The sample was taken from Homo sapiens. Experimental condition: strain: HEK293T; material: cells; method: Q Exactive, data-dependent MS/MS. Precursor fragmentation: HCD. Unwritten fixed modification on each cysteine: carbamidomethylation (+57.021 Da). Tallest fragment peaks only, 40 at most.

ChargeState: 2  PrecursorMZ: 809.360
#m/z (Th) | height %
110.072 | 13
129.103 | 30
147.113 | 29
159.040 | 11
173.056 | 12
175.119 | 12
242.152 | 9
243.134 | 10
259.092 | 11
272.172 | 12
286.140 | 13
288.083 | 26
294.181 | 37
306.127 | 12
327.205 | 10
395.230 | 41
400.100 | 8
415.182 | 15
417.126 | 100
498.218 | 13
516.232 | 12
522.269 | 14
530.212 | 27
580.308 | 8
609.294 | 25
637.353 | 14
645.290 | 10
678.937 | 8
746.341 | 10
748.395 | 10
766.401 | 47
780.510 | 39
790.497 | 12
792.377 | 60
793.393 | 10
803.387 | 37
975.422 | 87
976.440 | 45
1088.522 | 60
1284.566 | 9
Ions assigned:
175.119  y1 +R
272.172  y2 +P
522.269  y4 +YS
609.294  y5 +S
803.387  y7 +GH
975.422  y9 +GD
1088.522  y10 +L
159.040  b1 +(carb)-D
288.083  b2 +E
417.126  b3 +E
530.212  b4 +L
173.056  int. GD
243.134  int. EL
259.092  int. EE
286.140  int. LGD
110.072  immonium H
Proposed peptide: (carb)-DEELLGDGHSYSPR (prob. 0.99)
Explained intensity: 49%; Bonds covered: 10 of 13; Protein match: Proteasome subunit beta type-4 (PSMB4, P28070); Location: 118-131; Species: Homo sapiens; Observed mass: 1616.705 Da; Order taken from the database: G6-D7, G8-H9, Y11-S12